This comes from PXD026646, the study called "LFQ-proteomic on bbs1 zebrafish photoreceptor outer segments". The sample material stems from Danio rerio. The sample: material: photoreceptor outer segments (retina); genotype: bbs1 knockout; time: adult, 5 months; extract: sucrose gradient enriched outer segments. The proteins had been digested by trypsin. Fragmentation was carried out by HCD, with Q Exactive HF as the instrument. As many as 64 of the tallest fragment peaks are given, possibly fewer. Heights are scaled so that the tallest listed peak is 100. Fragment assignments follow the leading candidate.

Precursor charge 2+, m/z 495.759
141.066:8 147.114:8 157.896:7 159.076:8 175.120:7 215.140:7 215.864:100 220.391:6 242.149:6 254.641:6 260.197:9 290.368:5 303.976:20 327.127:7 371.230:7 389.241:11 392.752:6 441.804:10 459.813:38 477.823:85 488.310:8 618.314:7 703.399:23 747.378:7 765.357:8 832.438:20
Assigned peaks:
147.114  y1+
260.197  y2+
389.241  y3+
488.310  y4+
703.399  y6+
832.438  y7+
159.076  b2+
371.230  y3-H2O+
141.066  b2-H2O+
Sequence: ASESQVELK (99%)
Matched intensity: 23%
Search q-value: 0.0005
From protein: Embigin isoform X1 (emb, A0AC58JGY9)
Position in protein: 245-253
Protein's organism: Danio rerio
Order taken from the database: A1-S2, S4-Q5